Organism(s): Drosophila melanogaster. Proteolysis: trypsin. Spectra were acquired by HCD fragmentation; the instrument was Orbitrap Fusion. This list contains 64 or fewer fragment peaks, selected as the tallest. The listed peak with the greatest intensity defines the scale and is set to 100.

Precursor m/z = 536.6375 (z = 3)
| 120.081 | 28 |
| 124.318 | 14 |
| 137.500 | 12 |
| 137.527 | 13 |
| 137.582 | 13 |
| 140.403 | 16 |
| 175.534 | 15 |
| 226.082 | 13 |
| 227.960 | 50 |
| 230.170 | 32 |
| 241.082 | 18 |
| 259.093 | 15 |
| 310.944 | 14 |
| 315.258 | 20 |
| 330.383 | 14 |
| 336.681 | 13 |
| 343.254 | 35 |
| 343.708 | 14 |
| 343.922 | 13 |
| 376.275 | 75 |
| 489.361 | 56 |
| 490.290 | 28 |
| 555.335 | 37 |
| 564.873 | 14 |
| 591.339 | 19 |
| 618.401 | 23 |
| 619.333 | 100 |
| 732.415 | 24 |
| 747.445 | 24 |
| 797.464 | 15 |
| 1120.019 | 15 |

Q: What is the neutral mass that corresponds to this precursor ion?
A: M = (m/z − 1.00728) × 3 = 1606.891 Da.

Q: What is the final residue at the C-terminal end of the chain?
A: K, lysine.

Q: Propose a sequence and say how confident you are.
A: {"(tmt)-IM(ox)ELEEELK(tmt)": "99%"}

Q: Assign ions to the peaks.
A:
whole tag: 230.170
internal EE-H2O: 241.082
internal EE: 259.093
a1: 315.258
b1: 343.254
y1: 376.275
y2: 489.361
b2: 490.290
b3-CH4SO: 555.335
a3: 591.339
y3: 618.401
b3: 619.333
b4: 732.415
y4: 747.445
b5-CH4SO: 797.464

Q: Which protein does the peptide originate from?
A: Tropomyosin-2 (Tm2, P09491), residues 190 to 198.

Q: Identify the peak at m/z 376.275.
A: The peak at m/z 376.275 is assigned to y1, which represents the last residue (K), charge 1+.

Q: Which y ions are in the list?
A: y1, y2, y3 and y4.